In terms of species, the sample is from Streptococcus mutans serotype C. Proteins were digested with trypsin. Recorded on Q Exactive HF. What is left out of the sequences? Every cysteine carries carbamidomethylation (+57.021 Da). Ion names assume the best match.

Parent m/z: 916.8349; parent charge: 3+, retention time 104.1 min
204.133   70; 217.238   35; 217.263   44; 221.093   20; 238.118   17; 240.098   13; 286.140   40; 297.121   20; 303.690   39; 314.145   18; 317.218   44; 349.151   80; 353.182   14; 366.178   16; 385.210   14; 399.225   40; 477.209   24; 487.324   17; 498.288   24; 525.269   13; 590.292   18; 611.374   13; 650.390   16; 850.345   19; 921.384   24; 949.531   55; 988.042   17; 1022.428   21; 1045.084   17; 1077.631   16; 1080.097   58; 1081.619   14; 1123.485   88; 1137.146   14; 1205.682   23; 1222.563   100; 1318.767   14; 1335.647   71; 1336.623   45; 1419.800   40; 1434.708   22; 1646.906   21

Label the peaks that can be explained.
204.133 y2 | 317.218 y3 | 487.324 y5 | 650.390 y6 | 949.531 y9 | 1077.631 y10 | 1205.682 y11 | 1318.767 y12 | 1419.800 y13 | 988.042 y18 2+ | 1080.097 y20 2+ | 221.093 b2 | 349.151 b3 | 477.209 b4 | 590.292 b5 | 314.145 int(GQQ)

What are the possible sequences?
YGQQLALDNVNLTIQKGEIYGLIGK
Probability correct: 99%
Close rivals: none in contention

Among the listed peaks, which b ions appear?
b2, b3, b4 and b5.

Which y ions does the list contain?
y2, y3, y5, y6, y9, y10, y11, y12, y13, y18 and y20.

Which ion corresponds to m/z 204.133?
m/z 204.133 is assigned as y2, that is, the last 2 residues (GK), charge 1+.